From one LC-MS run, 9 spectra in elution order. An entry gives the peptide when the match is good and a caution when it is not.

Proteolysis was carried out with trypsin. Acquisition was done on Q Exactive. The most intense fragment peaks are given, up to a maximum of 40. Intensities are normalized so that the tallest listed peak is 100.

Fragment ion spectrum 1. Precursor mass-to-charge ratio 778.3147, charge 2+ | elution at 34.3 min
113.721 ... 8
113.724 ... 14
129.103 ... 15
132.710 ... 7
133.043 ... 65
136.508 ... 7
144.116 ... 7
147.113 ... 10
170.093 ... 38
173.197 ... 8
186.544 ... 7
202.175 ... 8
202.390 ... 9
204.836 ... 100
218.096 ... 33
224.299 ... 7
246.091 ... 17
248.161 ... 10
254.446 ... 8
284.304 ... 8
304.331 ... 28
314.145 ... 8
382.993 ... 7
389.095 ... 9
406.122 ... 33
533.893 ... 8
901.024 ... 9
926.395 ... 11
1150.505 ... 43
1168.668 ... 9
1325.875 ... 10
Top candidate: NMC[Carbamidomethyl]PQDESNTMTK (fairly confident, 85%)
Mods: carbamidomethylation on C3; Matched intensity: 42%; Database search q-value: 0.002
Assigned peaks:
113.721 ... 8 (none)
113.724 ... 14 (none)
129.103 ... 15 (y1-H2O)
132.710 ... 7 (none)
133.043 ... 65 (imm(C(cam)))
136.508 ... 7 (none)
144.116 ... 7 (none)
147.113 ... 10 (y1)
170.093 ... 38 (none)
173.197 ... 8 (none)
186.544 ... 7 (none)
202.175 ... 8 (none)
202.390 ... 9 (none)
204.836 ... 100 (none)
218.096 ... 33 (a2)
224.299 ... 7 (none)
246.091 ... 17 (b2)
248.161 ... 10 (y2)
254.446 ... 8 (none)
284.304 ... 8 (none)
304.331 ... 28 (none)
314.145 ... 8 (none)
382.993 ... 7 (none)
389.095 ... 9 (b3-NH3)
406.122 ... 33 (b3)
533.893 ... 8 (none)
901.024 ... 9 (none)
926.395 ... 11 (none)
1150.505 ... 43 (y10)
1168.668 ... 9 (none)
1325.875 ... 10 (none)

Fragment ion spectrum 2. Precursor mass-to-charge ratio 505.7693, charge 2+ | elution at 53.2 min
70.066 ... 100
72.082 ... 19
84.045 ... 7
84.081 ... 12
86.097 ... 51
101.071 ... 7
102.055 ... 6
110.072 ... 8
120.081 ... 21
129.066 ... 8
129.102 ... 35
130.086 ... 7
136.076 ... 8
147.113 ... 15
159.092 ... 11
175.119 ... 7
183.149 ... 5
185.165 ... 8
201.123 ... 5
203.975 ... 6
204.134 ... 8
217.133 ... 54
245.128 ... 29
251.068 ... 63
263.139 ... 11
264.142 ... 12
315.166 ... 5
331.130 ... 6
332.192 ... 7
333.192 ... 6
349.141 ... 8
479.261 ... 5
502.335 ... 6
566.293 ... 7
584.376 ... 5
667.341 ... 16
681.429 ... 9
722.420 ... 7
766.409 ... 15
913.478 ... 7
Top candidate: PFVTSFQGK (confident, 99%)
Mods: none; Matched intensity: 60%; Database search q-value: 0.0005
Assigned peaks:
70.066 ... 100 (imm(P))
72.082 ... 19 (imm(V))
84.045 ... 7 (imm(Q-NH3))
84.081 ... 12 (imm(K-NH3))
86.097 ... 51 (none)
101.071 ... 7 (imm(Q))
102.055 ... 6 (none)
110.072 ... 8 (none)
120.081 ... 21 (imm(F))
129.066 ... 8 (none)
129.102 ... 35 (y1-H2O)
130.086 ... 7 (y1-NH3)
136.076 ... 8 (none)
147.113 ... 15 (y1)
159.092 ... 11 (none)
175.119 ... 7 (none)
183.149 ... 5 (none)
185.165 ... 8 (none)
201.123 ... 5 (int VT)
203.975 ... 6 (none)
204.134 ... 8 (y2)
217.133 ... 54 (a2)
245.128 ... 29 (b2)
251.068 ... 63 (none)
263.139 ... 11 (none)
264.142 ... 12 (none)
315.166 ... 5 (y3-NH3)
331.130 ... 6 (none)
332.192 ... 7 (y3)
333.192 ... 6 (none)
349.141 ... 8 (none)
479.261 ... 5 (y4)
502.335 ... 6 (none)
566.293 ... 7 (y5)
584.376 ... 5 (none)
667.341 ... 16 (y6)
681.429 ... 9 (none)
722.420 ... 7 (none)
766.409 ... 15 (y7)
913.478 ... 7 (y8)

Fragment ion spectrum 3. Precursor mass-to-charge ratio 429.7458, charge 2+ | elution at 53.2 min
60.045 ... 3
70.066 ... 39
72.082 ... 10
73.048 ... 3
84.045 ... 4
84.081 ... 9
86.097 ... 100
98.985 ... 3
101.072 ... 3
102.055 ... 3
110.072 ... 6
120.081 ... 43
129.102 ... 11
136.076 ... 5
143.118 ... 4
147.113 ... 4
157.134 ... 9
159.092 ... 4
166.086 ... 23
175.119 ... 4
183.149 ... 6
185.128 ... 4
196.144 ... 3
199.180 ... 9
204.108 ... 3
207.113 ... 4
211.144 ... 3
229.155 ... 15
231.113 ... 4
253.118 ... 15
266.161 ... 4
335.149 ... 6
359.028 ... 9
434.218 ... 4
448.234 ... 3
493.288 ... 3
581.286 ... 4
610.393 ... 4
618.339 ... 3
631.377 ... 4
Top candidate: KHNLISF (tentative, 45%)
Assigned peaks:
60.045 ... 3 (imm(S))
70.066 ... 39 (none)
72.082 ... 10 (none)
73.048 ... 3 (none)
84.045 ... 4 (none)
84.081 ... 9 (imm(K-NH3))
86.097 ... 100 (imm(L/I))
98.985 ... 3 (none)
101.072 ... 3 (none)
102.055 ... 3 (none)
110.072 ... 6 (imm(H))
120.081 ... 43 (imm(F))
129.102 ... 11 (none)
136.076 ... 5 (none)
143.118 ... 4 (none)
147.113 ... 4 (none)
157.134 ... 9 (none)
159.092 ... 4 (none)
166.086 ... 23 (y1)
175.119 ... 4 (none)
183.149 ... 6 (none)
185.128 ... 4 (none)
196.144 ... 3 (none)
199.180 ... 9 (none)
204.108 ... 3 (none)
207.113 ... 4 (none)
211.144 ... 3 (none)
229.155 ... 15 (none)
231.113 ... 4 (none)
253.118 ... 15 (y2)
266.161 ... 4 (b2)
335.149 ... 6 (none)
359.028 ... 9 (none)
434.218 ... 4 (none)
448.234 ... 3 (none)
493.288 ... 3 (b4)
581.286 ... 4 (none)
610.393 ... 4 (none)
618.339 ... 3 (none)
631.377 ... 4 (none)

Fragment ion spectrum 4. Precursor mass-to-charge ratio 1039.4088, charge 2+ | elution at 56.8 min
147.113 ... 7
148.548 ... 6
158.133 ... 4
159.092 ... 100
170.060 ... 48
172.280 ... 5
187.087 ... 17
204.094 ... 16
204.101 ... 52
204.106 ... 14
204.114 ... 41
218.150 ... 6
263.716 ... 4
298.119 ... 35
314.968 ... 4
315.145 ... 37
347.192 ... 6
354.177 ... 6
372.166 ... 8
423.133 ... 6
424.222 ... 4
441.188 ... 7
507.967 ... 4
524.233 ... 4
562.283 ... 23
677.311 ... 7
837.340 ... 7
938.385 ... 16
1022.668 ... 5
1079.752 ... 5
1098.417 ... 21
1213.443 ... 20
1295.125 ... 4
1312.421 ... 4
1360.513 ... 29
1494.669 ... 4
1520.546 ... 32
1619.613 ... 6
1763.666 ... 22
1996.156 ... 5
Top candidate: WQGSVC[Carbamidomethyl]FDC[Carbamidomethyl]TC[Carbamidomethyl]DSQEAK (leaning, 75%)
Assigned peaks:
147.113 ... 7 (y1)
148.548 ... 6 (none)
158.133 ... 4 (none)
159.092 ... 100 (imm(W))
170.060 ... 48 (none)
172.280 ... 5 (none)
187.087 ... 17 (none)
204.094 ... 16 (none)
204.101 ... 52 (none)
204.106 ... 14 (none)
204.114 ... 41 (none)
218.150 ... 6 (y2)
263.716 ... 4 (none)
298.119 ... 35 (b2-NH3)
314.968 ... 4 (none)
315.145 ... 37 (b2)
347.192 ... 6 (y3)
354.177 ... 6 (none)
372.166 ... 8 (b3)
423.133 ... 6 (int C[Carbamidomethyl]FD)
424.222 ... 4 (none)
441.188 ... 7 (b4-H2O)
507.967 ... 4 (none)
524.233 ... 4 (none)
562.283 ... 23 (y5)
677.311 ... 7 (y6)
837.340 ... 7 (y7)
938.385 ... 16 (y8)
1022.668 ... 5 (none)
1079.752 ... 5 (none)
1098.417 ... 21 (y9)
1213.443 ... 20 (y10)
1295.125 ... 4 (none)
1312.421 ... 4 (none)
1360.513 ... 29 (y11)
1494.669 ... 4 (none)
1520.546 ... 32 (y12)
1619.613 ... 6 (y13)
1763.666 ... 22 (y15)
1996.156 ... 5 (none)

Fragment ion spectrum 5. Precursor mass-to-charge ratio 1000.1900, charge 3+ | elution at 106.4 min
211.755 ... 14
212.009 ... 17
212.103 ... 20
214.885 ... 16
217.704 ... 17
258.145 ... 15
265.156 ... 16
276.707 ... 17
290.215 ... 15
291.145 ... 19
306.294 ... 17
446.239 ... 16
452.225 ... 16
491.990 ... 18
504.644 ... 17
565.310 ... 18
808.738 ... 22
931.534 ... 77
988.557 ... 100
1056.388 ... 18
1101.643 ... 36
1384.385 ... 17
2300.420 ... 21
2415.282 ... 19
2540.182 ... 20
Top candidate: LSFDDPNPLHIDATFNVIGPGLVLYNR isolated at M+1 (tentative, 60%)
Assigned peaks:
211.755 ... 14 (none)
212.009 ... 17 (none)
212.103 ... 20 (int PN)
214.885 ... 16 (none)
217.704 ... 17 (none)
258.145 ... 15 (none)
265.156 ... 16 (none)
276.707 ... 17 (none)
290.215 ... 15 (none)
291.145 ... 19 (none)
306.294 ... 17 (none)
446.239 ... 16 (none)
452.225 ... 16 (y3)
491.990 ... 18 (none)
504.644 ... 17 (none)
565.310 ... 18 (y4)
808.738 ... 22 (none)
931.534 ... 77 (y8)
988.557 ... 100 (y9)
1056.388 ... 18 (none)
1101.643 ... 36 (y10)
1384.385 ... 17 (none)
2300.420 ... 21 (none)
2415.282 ... 19 (none)
2540.182 ... 20 (none)

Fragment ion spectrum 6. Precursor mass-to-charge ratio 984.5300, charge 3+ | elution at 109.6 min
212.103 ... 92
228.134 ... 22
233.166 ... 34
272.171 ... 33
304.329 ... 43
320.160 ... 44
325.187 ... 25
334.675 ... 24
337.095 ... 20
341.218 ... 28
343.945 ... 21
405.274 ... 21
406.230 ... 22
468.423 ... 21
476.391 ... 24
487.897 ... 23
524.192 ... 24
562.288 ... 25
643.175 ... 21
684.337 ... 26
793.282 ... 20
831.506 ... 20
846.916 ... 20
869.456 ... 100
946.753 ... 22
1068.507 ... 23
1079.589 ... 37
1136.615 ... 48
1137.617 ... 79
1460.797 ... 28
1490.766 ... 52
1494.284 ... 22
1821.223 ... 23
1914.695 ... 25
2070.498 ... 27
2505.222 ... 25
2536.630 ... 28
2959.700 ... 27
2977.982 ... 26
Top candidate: GYVLEVFDAHFVLPNLGPIGANGLANPR isolated at M+1 (fairly confident, 90%)
Mods: none; Matched intensity: 38%; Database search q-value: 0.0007
Assigned peaks:
212.103 ... 92 (none)
228.134 ... 22 (none)
233.166 ... 34 (none)
272.171 ... 33 (y2)
304.329 ... 43 (none)
320.160 ... 44 (b3)
325.187 ... 25 (int LPN)
334.675 ... 24 (none)
337.095 ... 20 (none)
341.218 ... 28 (none)
343.945 ... 21 (none)
405.274 ... 21 (none)
406.230 ... 22 (none)
468.423 ... 21 (none)
476.391 ... 24 (none)
487.897 ... 23 (none)
524.192 ... 24 (none)
562.288 ... 25 (b5)
643.175 ... 21 (none)
684.337 ... 26 (none)
793.282 ... 20 (none)
831.506 ... 20 (none)
846.916 ... 20 (none)
869.456 ... 100 (y9)
946.753 ... 22 (none)
1068.507 ... 23 (none)
1079.589 ... 37 (y11)
1136.615 ... 48 (y12)
1137.617 ... 79 (y12 M+1)
1460.797 ... 28 (y15)
1490.766 ... 52 (b13)
1494.284 ... 22 (none)
1821.223 ... 23 (none)
1914.695 ... 25 (none)
2070.498 ... 27 (none)
2505.222 ... 25 (none)
2536.630 ... 28 (none)
2959.700 ... 27 (none)
2977.982 ... 26 (none)

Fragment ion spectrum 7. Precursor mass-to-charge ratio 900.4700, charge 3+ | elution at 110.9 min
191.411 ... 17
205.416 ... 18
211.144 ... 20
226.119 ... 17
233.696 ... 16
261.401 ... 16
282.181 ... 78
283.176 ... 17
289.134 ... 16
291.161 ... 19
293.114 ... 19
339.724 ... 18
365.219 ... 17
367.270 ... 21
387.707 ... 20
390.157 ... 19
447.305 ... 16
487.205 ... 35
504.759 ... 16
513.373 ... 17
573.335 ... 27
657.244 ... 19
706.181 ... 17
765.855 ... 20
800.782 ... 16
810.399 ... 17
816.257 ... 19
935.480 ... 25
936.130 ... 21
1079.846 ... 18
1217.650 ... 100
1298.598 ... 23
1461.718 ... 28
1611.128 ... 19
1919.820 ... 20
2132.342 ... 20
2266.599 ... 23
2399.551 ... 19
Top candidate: LPALELDEELIEDPGKIEEFLER isolated at M+2 (tentative, 60%)
Assigned peaks:
191.411 ... 17 (none)
205.416 ... 18 (none)
211.144 ... 20 (b2)
226.119 ... 17 (none)
233.696 ... 16 (none)
261.401 ... 16 (none)
282.181 ... 78 (b3)
283.176 ... 17 (int PGK)
289.134 ... 16 (none)
291.161 ... 19 (none)
293.114 ... 19 (none)
339.724 ... 18 (none)
365.219 ... 17 (none)
367.270 ... 21 (none)
387.707 ... 20 (none)
390.157 ... 19 (none)
447.305 ... 16 (none)
487.205 ... 35 (int ELDE)
504.759 ... 16 (none)
513.373 ... 17 (none)
573.335 ... 27 (none)
657.244 ... 19 (none)
706.181 ... 17 (none)
765.855 ... 20 (none)
800.782 ... 16 (none)
810.399 ... 17 (none)
816.257 ... 19 (none)
935.480 ... 25 (y7)
936.130 ... 21 (none)
1079.846 ... 18 (none)
1217.650 ... 100 (y10)
1298.598 ... 23 (none)
1461.718 ... 28 (y12)
1611.128 ... 19 (none)
1919.820 ... 20 (none)
2132.342 ... 20 (none)
2266.599 ... 23 (none)
2399.551 ... 19 (none)

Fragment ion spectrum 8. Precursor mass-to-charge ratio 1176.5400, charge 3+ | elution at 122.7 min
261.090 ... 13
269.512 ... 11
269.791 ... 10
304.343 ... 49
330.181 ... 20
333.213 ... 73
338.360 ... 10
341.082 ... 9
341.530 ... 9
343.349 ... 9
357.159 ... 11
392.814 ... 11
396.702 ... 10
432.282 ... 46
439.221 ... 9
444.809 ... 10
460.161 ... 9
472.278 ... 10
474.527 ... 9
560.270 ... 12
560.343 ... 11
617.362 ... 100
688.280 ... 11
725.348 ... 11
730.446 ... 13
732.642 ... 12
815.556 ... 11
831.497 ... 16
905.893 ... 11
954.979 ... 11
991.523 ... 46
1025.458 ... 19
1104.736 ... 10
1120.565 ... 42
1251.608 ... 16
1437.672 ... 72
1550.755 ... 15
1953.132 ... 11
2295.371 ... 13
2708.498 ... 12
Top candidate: FTVYDVDNATSSLADDDFLGEMEC[Carbamidomethyl]TLGQVVSK isolated at M+1 (fairly confident, 90%)
Mods: carbamidomethylation on C24; Matched intensity: 63%; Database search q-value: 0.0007
Assigned peaks:
261.090 ... 13 (int EM)
269.512 ... 11 (none)
269.791 ... 10 (none)
304.343 ... 49 (none)
330.181 ... 20 (b3-H2O)
333.213 ... 73 (y3)
338.360 ... 10 (none)
341.082 ... 9 (none)
341.530 ... 9 (none)
343.349 ... 9 (none)
357.159 ... 11 (none)
392.814 ... 11 (none)
396.702 ... 10 (none)
432.282 ... 46 (y4)
439.221 ... 9 (none)
444.809 ... 10 (none)
460.161 ... 9 (none)
472.278 ... 10 (none)
474.527 ... 9 (none)
560.270 ... 12 (none)
560.343 ... 11 (y5)
617.362 ... 100 (y6)
688.280 ... 11 (none)
725.348 ... 11 (b6)
730.446 ... 13 (y7)
732.642 ... 12 (none)
815.556 ... 11 (none)
831.497 ... 16 (y8)
905.893 ... 11 (none)
954.979 ... 11 (none)
991.523 ... 46 (y9)
1025.458 ... 19 (b9)
1104.736 ... 10 (none)
1120.565 ... 42 (y10)
1251.608 ... 16 (y11)
1437.672 ... 72 (y13)
1550.755 ... 15 (y14)
1953.132 ... 11 (none)
2295.371 ... 13 (none)
2708.498 ... 12 (none)

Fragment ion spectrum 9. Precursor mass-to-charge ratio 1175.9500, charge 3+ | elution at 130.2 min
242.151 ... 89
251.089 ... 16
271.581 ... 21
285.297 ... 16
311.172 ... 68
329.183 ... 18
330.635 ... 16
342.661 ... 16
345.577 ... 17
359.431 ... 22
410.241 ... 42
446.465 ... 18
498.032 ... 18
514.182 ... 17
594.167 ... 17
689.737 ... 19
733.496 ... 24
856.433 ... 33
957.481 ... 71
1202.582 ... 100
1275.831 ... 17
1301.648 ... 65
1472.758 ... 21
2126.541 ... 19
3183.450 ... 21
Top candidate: IQSVPLVIGQFLEAVDQN[Deamidated]TGIVGSTTGSNFYIR isolated at M+1 (tentative, 45%) / IQSVPLVIGQ[Deamidated]FLEAVDQNTGIVGSTTGSNFYIR isolated at M+1 (doubtful, 5%) / IQSVPLVIGQFLEAVDQ[Deamidated]NTGIVGSTTGSNFYIR isolated at M+1 (doubtful, 5%)
Assigned peaks (top candidate):
242.151 ... 89 (b2)
251.089 ... 16 (none)
271.581 ... 21 (none)
285.297 ... 16 (none)
311.172 ... 68 (b3-H2O)
329.183 ... 18 (b3)
330.635 ... 16 (none)
342.661 ... 16 (none)
345.577 ... 17 (none)
359.431 ... 22 (none)
410.241 ... 42 (b4-H2O)
446.465 ... 18 (none)
498.032 ... 18 (none)
514.182 ... 17 (none)
594.167 ... 17 (none)
689.737 ... 19 (none)
733.496 ... 24 (none)
856.433 ... 33 (y7)
957.481 ... 71 (y8)
1202.582 ... 100 (y11)
1275.831 ... 17 (none)
1301.648 ... 65 (y12)
1472.758 ... 21 (none)
2126.541 ... 19 (none)
3183.450 ... 21 (none)